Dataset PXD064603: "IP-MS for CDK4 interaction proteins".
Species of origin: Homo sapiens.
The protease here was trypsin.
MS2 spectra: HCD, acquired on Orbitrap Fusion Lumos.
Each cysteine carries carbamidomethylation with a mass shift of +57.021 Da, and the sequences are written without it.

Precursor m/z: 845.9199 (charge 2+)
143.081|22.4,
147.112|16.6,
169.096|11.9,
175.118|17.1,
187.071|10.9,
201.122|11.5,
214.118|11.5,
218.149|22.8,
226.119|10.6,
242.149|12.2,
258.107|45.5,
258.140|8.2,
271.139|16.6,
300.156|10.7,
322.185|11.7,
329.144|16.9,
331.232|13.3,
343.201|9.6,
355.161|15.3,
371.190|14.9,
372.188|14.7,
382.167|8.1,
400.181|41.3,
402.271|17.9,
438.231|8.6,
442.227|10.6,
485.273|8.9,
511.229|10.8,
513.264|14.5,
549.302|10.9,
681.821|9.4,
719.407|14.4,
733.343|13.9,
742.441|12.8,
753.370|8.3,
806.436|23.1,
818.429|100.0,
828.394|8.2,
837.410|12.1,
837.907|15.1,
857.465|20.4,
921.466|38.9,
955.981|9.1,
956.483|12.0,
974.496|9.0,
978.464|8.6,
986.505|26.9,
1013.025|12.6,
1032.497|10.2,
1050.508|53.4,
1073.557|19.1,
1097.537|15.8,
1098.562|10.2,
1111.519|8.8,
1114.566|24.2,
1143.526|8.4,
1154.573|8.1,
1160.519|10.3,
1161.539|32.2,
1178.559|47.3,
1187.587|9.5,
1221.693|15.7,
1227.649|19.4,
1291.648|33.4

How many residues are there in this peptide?
17 amino acid residues.

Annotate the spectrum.
ion	m/z
b2	143.081
y1	147.112
internal-GE	187.071
y2-NH3	201.122
b3	214.118
y2	218.149
internal-LQ	242.149
internal-QE	258.107
b4	271.139
internal-GEL	300.156
internal-AAGE	329.144
y3	331.232
internal-ELQ	371.190
a5	372.188
b5-H2O	382.167
b5	400.181
y4	402.271
a6	485.273
b6	513.264
y5	549.302
y7	719.407
y8-CH4SO	742.441
y8	806.436
y9-CH4SO	857.465
y9	921.466
y10-CH4SO	986.505
y10-H2O	1032.497
y10	1050.508
y11-CH4SO	1114.566
y11-NH3	1161.539
y11	1178.559
y12-CH4SO	1227.649
y12	1291.648

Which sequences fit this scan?
AAAGELQEDSGLM(ox)ALAK (prob. 99%)

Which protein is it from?
EF-hand domain-containing protein D1 (EFHD1, Q9BUP0), residues 158 to 174.

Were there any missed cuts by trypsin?
Zero.

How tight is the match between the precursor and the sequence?
Compared with the calculated m/z (845.9195), the error amounts to +0.5 ppm.

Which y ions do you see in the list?
y1, y2, y3, y4, y5, y7, y8, y9, y10, y11 and y12.